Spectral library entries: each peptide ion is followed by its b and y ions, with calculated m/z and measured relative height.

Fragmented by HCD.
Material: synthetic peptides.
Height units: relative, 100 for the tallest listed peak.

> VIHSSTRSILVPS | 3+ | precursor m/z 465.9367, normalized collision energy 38
(106.0499) 59 y1
(203.1026) 100 y2
(213.1598) 19 b2
(350.2187) 14 b3
(434.7354) 22 b8 2+
(491.2774) 20 b9 2+
(547.8195) 7 b10 2+
(868.4636) 8 b8
(981.5476) 11 b9
(1094.6317) 11 b10

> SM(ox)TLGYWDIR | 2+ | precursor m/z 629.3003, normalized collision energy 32
(175.1190) 15 y1
(235.0747) 43 b2
(288.2030) 82 y2
(336.1224) 28 b3
(403.2299) 5 y3
(449.2065) 1 b4
(589.3093) 14 y4
(752.3726) 17 y5
(809.3940) 100 y6
(922.4781) 38 y7
(1023.5258) 71 y8

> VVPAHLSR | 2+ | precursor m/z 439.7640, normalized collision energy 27
(175.1190) 1 y1
(199.1441) 8 b2
(256.6506) 10 y4 2+
(262.1510) 1 y2
(292.1692) 3 y5 2+
(296.1969) 1 b3
(340.6956) 100 y6 2+
(367.2340) 1 b4
(375.2350) 3 y3
(390.2298) 3 y7 2+
(504.2929) 1 b5
(512.2939) 6 y4
(583.3311) 4 y5
(680.3839) 42 y6
(779.4523) 1 y7

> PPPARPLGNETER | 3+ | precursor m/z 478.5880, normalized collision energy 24
(175.1190) 3 y1
(195.1128) 7 b2
(260.1555) 1 b5 2+
(405.2092) 2 y3
(515.2775) 1 b10 2+
(571.7993) 3 y10 2+
(620.3256) 100 y11 2+
(630.3226) 2 b12 2+
(668.8521) 75 y12 2+
(705.3162) 1 y6
(915.4531) 1 y8